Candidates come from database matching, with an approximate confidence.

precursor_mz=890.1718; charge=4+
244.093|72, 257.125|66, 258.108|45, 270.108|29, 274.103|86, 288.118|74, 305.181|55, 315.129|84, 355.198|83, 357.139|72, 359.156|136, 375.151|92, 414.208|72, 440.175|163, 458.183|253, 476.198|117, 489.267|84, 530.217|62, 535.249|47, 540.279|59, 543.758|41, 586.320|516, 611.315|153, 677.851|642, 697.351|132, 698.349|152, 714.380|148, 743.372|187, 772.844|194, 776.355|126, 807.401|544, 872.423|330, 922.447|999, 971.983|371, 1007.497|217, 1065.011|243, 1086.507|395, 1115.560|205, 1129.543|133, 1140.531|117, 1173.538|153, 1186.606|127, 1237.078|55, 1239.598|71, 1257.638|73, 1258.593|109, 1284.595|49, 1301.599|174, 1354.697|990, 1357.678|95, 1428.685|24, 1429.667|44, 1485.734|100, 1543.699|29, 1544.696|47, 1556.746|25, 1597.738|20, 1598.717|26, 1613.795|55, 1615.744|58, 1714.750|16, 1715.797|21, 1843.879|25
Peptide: SEGTTPEKNAASQQDAVTEGAMPAATGKDQPPSTGK (99%)
Molecular formula: C145H237N43O59S; From protein: Myb-binding protein 1A (Mybbp1a, Q7TPV4); Residues: 1187-1222; Taxon: Mus musculus; Observed mass: 3556.658 Da
Peak annotations: 244.093 [int(QD)] | 257.125 [int(QQ)] | 258.108 [int(EGA)] | 270.108 [int(EGT-H2O)] | 274.103 [b3] | 288.118 [int(EGT)] | 305.181 [y3] | 315.129 [int(QDA)] | 355.198 [int(PEK)] | 357.139 [b4-H2O] | 359.156 [int(TEGA)] | 375.151 [b4] | 458.183 [b5-H2O] | 476.198 [b5] | 489.267 [y5] | 540.279 [int(PEKNA)] | 543.758 [b11++] | 586.320 [y6] | 611.315 [int(PEKNAA)] | 677.851 [y14++] | 697.351 [y7-NH3] | 714.380 [y7] | 743.372 [y15++] | 772.844 [b15++] | 807.401 [y17++] | 922.447 [y19++] | 971.983 [y20++] | 1007.497 [y21++] | 1065.011 [y22++] | 1086.507 [b11] | 1115.560 [y11] | 1173.538 [b12] | 1186.606 [y12] | 1257.638 [y13] | 1301.599 [b13] | 1354.697 [y14] | 1428.685 [y29++] | 1429.667 [b14] | 1485.734 [y15] | 1613.795 [y17] | 1843.879 [y19]

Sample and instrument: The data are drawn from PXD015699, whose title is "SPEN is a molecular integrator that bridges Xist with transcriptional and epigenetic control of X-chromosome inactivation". Sample origin: Mus musculus. Sample details: material: nuclear extract; extract: GFP-trap immunoprecipitate. The protein sample was treated with trypsin for digestion. The instrument was Q Exactive HF-X, and the fragmentation method was HCD.